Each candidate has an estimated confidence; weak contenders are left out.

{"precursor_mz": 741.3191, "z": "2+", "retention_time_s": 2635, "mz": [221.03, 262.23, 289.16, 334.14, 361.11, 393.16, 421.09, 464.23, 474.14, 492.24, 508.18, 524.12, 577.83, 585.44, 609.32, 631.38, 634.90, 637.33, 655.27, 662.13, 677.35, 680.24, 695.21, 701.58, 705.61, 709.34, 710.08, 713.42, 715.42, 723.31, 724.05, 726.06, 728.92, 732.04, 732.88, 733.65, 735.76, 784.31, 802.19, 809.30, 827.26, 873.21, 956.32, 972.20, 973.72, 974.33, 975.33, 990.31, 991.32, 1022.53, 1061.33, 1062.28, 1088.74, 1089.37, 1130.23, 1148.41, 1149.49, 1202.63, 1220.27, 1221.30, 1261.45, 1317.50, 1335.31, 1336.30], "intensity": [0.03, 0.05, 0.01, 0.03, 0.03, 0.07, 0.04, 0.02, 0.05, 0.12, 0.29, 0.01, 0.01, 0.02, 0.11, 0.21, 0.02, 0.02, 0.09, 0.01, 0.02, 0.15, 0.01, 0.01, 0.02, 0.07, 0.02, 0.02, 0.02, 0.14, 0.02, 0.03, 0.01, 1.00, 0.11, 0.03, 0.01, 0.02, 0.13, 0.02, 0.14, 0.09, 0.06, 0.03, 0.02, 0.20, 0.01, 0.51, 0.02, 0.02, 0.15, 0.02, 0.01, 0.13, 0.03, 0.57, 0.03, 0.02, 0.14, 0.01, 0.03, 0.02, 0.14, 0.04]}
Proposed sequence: GYISAYM(ox)ATDMDK
Conf.: firm, 99%
Calculated mass: 1480.6214 Da; Share of listed intensity explained: 81%; Backbone bonds with an ion: 11 of 12; Source protein: Chaperonin GroEL (groEL, A0A1M5YVS5); Species: Butyrivibrio fibrisolvens; Observed mass: 1480.624 Da; Order not shown by the fragments: G1-Y2
Labelled peaks:
y2 +DK: 262.23
y4 +DM: 508.18
y5 +T: 609.32
y6 +A: 680.24
y7 +M(ox): 827.26
y8 +Y: 990.31
y9 +A: 1061.33
y10 +S: 1148.41
y11 +I: 1261.45
y11^2+: 631.38
b2 +GY: 221.03
b3 +I: 334.14
b4 +S: 421.09
b5 +A: 492.24
b6 +Y: 655.27
b7 +M(ox): 802.19
b8 +A: 873.21
b9 +T: 974.33
b10 +D: 1089.37
b12 +MD: 1335.31
y7-H2O: 809.30
y8-H2O: 972.20
b5-H2O: 474.14
b7-H2O: 784.31
b9-H2O: 956.32
b12-H2O: 1317.50
parent-H2O^2+: 732.04
b9 isotope: 975.33
y8 isotope: 991.32
y9 isotope: 1062.28
y10 isotope: 1149.49
b12 isotope: 1336.30

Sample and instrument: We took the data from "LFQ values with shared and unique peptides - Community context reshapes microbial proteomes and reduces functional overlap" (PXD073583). Conditions of this sample: medium: YCFA medium. The proteins had been digested by trypsin. The fragmentation method was CID. Fragment masses are of low resolution, good to about 0.5 m/z.